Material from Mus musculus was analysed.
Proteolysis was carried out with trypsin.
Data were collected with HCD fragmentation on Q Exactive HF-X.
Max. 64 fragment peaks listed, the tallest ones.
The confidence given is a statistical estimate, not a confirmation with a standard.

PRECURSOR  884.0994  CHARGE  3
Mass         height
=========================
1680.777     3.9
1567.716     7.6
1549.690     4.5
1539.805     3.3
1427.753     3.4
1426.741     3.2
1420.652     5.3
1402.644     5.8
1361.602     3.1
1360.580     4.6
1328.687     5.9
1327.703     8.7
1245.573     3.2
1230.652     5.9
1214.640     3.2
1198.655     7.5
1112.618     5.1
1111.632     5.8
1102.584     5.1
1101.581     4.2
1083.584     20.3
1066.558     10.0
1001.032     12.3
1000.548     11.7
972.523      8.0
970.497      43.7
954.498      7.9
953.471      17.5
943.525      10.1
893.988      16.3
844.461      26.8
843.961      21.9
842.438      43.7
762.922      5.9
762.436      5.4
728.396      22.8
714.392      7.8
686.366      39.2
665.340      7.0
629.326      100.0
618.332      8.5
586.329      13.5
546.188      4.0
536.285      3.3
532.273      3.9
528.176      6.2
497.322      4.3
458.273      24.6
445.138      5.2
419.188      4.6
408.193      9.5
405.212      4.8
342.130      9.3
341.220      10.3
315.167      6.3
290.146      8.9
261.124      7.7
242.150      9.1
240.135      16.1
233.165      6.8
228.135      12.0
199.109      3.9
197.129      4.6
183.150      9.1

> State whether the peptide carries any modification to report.
None.

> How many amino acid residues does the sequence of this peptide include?
It has 22 residues.

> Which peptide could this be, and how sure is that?
  EKPYFPIPEDCTFIQNVPLEDR (prob. 0.99)

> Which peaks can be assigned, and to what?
{"y2": 290.146, "y3": 419.188, "y4": 532.273, "y5": 629.326, "y5^2": 315.167, "y6": 728.396, "y7": 842.438, "y8": 970.497, "y9": 1083.584, "y10": 1230.652, "b8": 972.523, "b12": 1420.652, "b13": 1567.716, "y8-NH3": 953.471, "y9-NH3": 1066.558, "b2-H2O": 240.135, "b12-H2O": 1402.644, "VP internal": 197.129, "IQ internal": 242.150, "PY internal": 261.124, "PED internal": 342.130, "PYF internal": 408.193, "PEDC internal": 445.138, "KPYF internal": 536.285, "PEDCT internal": 546.188, "PYFPI internal": 618.332}

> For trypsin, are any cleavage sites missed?
Missed sites: 0.

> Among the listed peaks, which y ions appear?
y2, y3, y4, y5, y6, y7, y8, y9 and y10.

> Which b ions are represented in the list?
b8, b12 and b13.